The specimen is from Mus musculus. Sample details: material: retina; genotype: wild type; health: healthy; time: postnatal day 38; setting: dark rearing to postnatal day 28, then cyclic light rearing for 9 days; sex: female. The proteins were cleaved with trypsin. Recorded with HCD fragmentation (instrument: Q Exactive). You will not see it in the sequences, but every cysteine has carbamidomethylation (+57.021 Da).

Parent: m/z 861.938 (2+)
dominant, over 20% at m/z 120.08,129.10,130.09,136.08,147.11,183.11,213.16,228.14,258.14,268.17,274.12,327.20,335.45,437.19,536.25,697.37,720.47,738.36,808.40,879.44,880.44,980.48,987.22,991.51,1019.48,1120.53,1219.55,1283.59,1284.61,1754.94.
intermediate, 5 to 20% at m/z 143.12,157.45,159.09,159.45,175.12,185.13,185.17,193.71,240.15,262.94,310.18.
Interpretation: VLNLYTPVNEFEER (confidence 90%)
Mods: none; Explained intensity: 36%; Cleavages seen: 6 of 13; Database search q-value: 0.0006; Taxon: Mus musculus
Fragment ions: 175.12 y1; 1019.48 y8; 1120.53 y9; 1283.59 y10; 213.16 b2; 327.20 b3; 310.18 b3-NH3; 185.17 a2; 120.08 imm(F); 136.08 imm(Y)